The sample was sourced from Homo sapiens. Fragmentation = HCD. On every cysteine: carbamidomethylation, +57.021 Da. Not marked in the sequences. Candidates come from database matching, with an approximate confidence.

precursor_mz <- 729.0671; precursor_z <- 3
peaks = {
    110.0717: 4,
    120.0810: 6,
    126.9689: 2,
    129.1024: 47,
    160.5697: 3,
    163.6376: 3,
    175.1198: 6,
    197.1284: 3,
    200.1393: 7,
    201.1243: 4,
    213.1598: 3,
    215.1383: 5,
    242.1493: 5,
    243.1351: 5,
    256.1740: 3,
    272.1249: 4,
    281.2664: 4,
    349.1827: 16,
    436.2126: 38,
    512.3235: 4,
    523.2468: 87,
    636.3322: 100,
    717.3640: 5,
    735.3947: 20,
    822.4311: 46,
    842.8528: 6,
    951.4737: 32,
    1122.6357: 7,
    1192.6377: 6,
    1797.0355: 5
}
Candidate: AKPVGVDVINGALESVLSSSSR
Confidence: 90%
PTMs: none
Elemental formula: C93H161N27O33
Precursor error: +2.0 ppm
Intensity explained: 78%
Taxon: Homo sapiens
Measured neutral mass: 2184.179 Da
Order taken from the database: A1-K2, P3-L13
Marked peaks: [(175.1198, "y1"), (349.1827, "y3"), (436.2126, "y4"), (523.2468, "y5"), (636.3322, "y6"), (735.3947, "y7"), (822.4311, "y8"), (951.4737, "y9"), (200.1393, "b2"), (197.1284, "internal-PV"), (201.1243, "internal-LS"), (213.1598, "internal-VI"), (215.1383, "internal-LE-CO"), (242.1493, "internal-GAL"), (243.1351, "internal-LE"), (272.1249, "internal-GVD")]